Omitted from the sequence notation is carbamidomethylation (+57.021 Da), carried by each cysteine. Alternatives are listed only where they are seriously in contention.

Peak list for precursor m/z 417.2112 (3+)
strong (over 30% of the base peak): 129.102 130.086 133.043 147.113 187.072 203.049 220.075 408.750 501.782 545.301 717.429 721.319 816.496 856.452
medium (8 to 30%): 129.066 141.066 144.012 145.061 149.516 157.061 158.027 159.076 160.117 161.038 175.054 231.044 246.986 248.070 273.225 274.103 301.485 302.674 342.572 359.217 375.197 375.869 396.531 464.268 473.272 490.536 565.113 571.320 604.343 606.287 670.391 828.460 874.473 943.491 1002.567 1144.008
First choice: CSGEVLRVSDK [99%]
PTMs: only the fixed ones
Calculated monoisotopic mass: 1248.6132 Da
Error: -1.2 ppm
Share of listed intensity explained: 64%
Precursor neutral mass: 1248.612 Da
Residues whose order the peaks leave open: R7-D10
Explained peaks: y1 (147.113), y5 (604.343), y5(2+) (302.674), y6 (717.429), y6(2+) (359.217), y7 (816.496), y7(2+) (408.750), y8(2+) (473.272), y9 (1002.567), y9(2+) (501.782), y10(2+) (545.301), b2 (248.070), y1-H2O (129.102), y1-NH3 (130.086), y8-H2O(2+) (464.268), a1 (133.043), a2 (220.075), internal SG (145.061), internal GE-CO (159.076), internal GE (187.072), internal SGE (274.103)

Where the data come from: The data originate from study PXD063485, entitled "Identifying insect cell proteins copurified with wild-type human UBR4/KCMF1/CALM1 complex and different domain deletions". Organism(s): Trichoplusia ni. Complexes overexpressed in High Five cells, purified by HisTrap and size-exclusion chromatography; in-solution urea denaturation, DTT/IAA, digestion with trypsin, LysC or AspN (semi-specific N-terminal search); Orbitrap Exploris 480. Experimental condition: strain: High Five cells; material: purified recombinant human UBR4/KCMF1/CALM1 complex with copurified insect proteins; extract: HisTrap affinity and size-exclusion purification. Protein digestion was performed with trypsin. Spectra from Orbitrap Exploris 480, fragmentation method HCD.